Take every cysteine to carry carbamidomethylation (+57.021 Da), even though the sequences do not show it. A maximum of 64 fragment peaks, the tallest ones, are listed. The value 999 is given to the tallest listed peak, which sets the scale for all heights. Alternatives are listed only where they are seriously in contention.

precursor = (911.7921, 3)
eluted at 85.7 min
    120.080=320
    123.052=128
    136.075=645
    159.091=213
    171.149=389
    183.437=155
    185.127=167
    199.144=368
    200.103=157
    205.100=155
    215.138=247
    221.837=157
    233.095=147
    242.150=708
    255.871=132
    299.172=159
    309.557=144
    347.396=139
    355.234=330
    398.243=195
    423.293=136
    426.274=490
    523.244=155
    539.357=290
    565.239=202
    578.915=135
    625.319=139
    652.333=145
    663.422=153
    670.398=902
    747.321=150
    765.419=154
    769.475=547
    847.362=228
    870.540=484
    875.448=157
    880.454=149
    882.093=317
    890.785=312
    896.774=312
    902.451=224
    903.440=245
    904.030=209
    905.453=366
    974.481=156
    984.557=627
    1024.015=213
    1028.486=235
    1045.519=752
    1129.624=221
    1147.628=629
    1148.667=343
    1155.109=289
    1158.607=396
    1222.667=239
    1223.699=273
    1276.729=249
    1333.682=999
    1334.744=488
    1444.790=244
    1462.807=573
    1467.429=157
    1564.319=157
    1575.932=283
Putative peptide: VVAQSTNSEEIIEGEYNTVMLAIGR[Label:13C(6)15N(4)] 99%
Modifications: a heavy SILAC label on R25 | Elemental formula: C110[13C]6H191N27[15N]4O42S | Calculated mass: 2732.3566 Da | Precursor mass error: -0.8 ppm | Bond coverage: 12 of 24 | Protein match: Thioredoxin reductase 1, cytoplasmic (TXNRD1, Q16881) | Protein positions: 419-443 | Species: Homo sapiens
Identified fragments: 136.075 imm(Y), 171.149 a2, 185.127 y1, 199.144 b2, 200.103 internal AQ, 242.150 y2, 299.172 internal VAQ, 355.234 y3, 398.243 b4, 426.274 y4, 539.357 y5, 670.398 y6, 769.475 y7, 984.557 y9, 1129.624 y10-H2O, 1147.628 y10, 1333.682 y12

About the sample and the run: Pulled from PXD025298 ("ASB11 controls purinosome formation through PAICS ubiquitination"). The sample is from Homo sapiens. Experimental condition: material: kidney cells; treatment: proteasome inhibitor MG132; dose: 1 mM; time: 16 hours; medium: SILAC DMEM with 10% dialyzed fetal bovine serum; extract: K-ε-GG ubiquitin remnant peptide enrichment; method: SILAC (heavy Arg10/Lys6 vs light), Orbitrap Elite; silac mix: ASB11 overexpression (heavy) vs empty vector (light). Cleavage enzyme: trypsin. Fragmented using HCD.